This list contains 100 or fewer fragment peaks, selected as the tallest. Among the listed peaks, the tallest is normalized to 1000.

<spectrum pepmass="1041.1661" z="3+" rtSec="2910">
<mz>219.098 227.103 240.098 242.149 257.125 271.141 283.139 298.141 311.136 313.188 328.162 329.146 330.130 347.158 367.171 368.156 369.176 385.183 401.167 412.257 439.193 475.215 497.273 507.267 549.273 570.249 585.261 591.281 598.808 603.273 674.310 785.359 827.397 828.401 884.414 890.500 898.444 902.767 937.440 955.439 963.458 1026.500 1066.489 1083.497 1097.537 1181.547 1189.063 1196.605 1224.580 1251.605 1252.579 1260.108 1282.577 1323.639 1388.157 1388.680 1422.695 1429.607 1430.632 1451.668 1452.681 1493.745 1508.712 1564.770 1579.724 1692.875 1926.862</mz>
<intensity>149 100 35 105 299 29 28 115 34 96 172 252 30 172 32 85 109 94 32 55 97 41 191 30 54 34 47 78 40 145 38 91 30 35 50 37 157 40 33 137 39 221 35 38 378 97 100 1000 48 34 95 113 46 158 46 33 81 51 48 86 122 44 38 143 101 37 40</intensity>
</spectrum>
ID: GLAAVDYHAQAVPEAAKPANTGEDAAQGAQAE (prob. 99%)
Backbone bonds with an ion: 18 of 31
Protein match: Carboxyl-terminal protease (Pden_2508, A1B501)
Protein positions: 440-471
Protein's organism: Paracoccus denitrificans
Observed mass: 3120.476 Da
Order not fixed by the main ion series: G1-A3, D6-H8, P13-E14, P18-D24, G28-A29, A31-E32
Fragment assignments: 219.098 y2, 347.158 y3, 475.215 y5, 603.273 y6, 674.310 y7, 1429.607 y15, 963.458 y20++, 242.149 b3, 313.188 b4, 412.257 b5, 827.397 b8, 898.444 b9, 1026.500 b10, 1097.537 b11, 549.273 b11++, 1196.605 b12, 598.808 b12++, 1422.695 b14, 1493.745 b15, 1564.770 b16, 1692.875 b17, 1189.063 b24++, 1224.580 b25++, 1260.108 b26++, 1388.157 b29++, 329.146 y3-H2O, 330.130 y3-NH3, 401.167 y4-NH3, 585.261 y6-H2O, 1251.605 b26-NH3++, 227.103 int(PE), 257.125 int(AQG), 271.141 int(AQA), 283.139 int(PAN), 298.141 int(PEA), 328.162 int(AAQG), 369.176 int(PEAA), 385.183 int(QGAQ), 497.273 int(PEAAK), 570.249 int(PANTGE)

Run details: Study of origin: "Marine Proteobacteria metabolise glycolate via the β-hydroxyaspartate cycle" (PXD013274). The sample comes from Paracoccus denitrificans PD1222. Recorded for this sample: strain: PD1222; material: cells; time: mid-exponential phase; extract: SDS lysate, tryptic peptides (SP3). Proteins were digested with trypsin. Acquisition was done on Q Exactive.